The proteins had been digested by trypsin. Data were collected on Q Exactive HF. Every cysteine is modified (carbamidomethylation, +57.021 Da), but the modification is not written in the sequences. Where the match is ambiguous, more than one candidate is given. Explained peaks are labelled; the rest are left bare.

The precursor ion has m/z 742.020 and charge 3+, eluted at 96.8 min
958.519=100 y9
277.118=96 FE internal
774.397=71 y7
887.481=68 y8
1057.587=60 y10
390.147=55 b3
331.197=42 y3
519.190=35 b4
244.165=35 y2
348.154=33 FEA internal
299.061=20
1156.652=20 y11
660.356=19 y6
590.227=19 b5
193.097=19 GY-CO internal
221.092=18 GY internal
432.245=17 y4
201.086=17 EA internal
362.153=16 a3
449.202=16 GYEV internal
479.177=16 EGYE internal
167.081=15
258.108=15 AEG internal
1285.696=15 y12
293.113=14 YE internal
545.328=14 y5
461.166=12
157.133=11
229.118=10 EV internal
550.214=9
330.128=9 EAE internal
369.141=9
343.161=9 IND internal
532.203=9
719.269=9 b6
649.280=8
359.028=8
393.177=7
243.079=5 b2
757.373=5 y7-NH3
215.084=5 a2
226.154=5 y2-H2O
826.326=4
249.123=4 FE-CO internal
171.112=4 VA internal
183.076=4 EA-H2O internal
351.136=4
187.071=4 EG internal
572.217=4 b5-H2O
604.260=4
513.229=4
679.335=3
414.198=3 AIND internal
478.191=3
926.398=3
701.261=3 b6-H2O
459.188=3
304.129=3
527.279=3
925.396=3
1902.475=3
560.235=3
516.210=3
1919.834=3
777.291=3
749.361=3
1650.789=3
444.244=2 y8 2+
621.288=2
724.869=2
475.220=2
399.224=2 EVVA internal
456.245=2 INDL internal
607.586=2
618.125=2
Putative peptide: [Gln->pyro-Glu]-QMFEAEGYEVVAINDLTSPK, probability 99%
Mods: cyclisation to pyroglutamate on the N-terminus
Share of listed intensity explained: 84%
Backbone bonds with an ion: 16 of 19
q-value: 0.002